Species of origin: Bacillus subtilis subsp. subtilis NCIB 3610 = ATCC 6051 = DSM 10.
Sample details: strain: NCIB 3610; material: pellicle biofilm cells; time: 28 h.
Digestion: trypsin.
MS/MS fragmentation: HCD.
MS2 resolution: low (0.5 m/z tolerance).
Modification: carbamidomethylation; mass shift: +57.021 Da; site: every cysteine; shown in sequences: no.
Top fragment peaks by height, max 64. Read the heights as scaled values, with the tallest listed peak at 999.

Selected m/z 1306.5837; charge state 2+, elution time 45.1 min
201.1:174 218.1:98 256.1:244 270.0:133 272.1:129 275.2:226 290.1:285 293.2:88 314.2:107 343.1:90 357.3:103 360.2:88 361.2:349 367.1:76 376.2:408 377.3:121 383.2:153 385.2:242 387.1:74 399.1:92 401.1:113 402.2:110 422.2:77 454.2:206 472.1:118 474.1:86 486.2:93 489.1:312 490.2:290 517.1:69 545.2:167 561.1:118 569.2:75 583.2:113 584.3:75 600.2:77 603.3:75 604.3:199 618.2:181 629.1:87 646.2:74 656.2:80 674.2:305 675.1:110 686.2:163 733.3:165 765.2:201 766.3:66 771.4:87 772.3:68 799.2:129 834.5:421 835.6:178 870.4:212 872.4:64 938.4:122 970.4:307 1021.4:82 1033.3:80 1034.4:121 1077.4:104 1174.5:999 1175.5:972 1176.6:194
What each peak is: y2 +AK 218.1; y3 +G 275.2; y4 +T 376.2; y5 +I 489.1; y6 +D 604.3; y7 +E 733.3; y8 +T 834.5; y10 +GW 1077.4; y11 +P 1174.5; y17^2 970.4; y18^2 +E 1034.4; b3 +ALA 256.1; b4 +E 385.2; b5 +C 545.2; b6 +E 674.2; b7 +P 771.4; b8 +V 870.4; y2-NH3 201.1; b4-H2O 367.1; b6-H2O 656.2; a5 517.1; a6 646.2; y4 M+1 377.3; b6 M+1 675.1; y8 M+1 835.6
Plausible peptides:
1. ALAECEPVYEEM[Oxidation]PGWTEDITGAK (firm)
Modified residues: oxidation on M12
Molecular formula: C113H170N26O41S2
Bond coverage: 15 of 22
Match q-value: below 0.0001
Taxon: Bacillus subtilis
Neutral mass: 2611.153 Da
Order not fixed by the main ion series: A1-A3, Y9-M12, G14-W15, A22-K23